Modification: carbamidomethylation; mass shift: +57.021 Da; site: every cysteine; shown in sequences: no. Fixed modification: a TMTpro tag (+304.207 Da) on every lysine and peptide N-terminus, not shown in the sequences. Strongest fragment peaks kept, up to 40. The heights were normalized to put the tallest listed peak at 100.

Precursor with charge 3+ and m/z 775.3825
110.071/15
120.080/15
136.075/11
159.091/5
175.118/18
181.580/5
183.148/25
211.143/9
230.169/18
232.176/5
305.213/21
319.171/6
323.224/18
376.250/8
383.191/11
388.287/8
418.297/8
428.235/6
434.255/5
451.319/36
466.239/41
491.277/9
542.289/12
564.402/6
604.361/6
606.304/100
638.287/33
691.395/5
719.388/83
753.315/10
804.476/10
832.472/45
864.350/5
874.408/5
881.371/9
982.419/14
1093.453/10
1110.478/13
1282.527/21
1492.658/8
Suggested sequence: ADDLLPLGDQTQDGDFGSR
Conf.: 99%
Also possible: none close
Calculated mass: 2323.1253 Da
Mass error: +0.2 ppm
Matched intensity: 76%
Cleavages seen: 14 of 18
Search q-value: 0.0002
Protein match: U4/U6.U5 tri-snRNP-associated protein 1 (Sart1, Q9Z315)
Location: 420-438
Organism: Mus musculus
Observed mass: 2323.126 Da
Assignments: y1 175.118, y3 319.171, y4 466.239, y6 638.287, y7 753.315, y8 881.371, y9 982.419, y10 1110.478, y12 1282.527, y14 1492.658, b1 376.250, b2 491.277, b3 606.304, b4 719.388, b5 832.472, y8-NH3 864.350, y10-NH3 1093.453, a4 691.395, a5 804.476, LP-CO internal 183.148, LP internal 211.143, PLGD internal 383.191, imm. F 120.080, cleaved tag 305.213

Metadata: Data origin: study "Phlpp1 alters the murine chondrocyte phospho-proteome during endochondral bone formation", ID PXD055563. Origin (species): Mus musculus. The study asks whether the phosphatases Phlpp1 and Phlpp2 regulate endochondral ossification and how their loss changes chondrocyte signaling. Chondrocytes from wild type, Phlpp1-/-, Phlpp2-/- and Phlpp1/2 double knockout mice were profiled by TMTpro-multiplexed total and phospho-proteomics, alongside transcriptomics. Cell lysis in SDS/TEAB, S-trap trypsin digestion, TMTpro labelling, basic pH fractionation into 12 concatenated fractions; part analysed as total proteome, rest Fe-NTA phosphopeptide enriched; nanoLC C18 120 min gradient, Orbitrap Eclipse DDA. Experimental condition: material: chondrocytes; extract: total protein (unenriched); fraction: 03. Proteins were subjected to digestion with trypsin.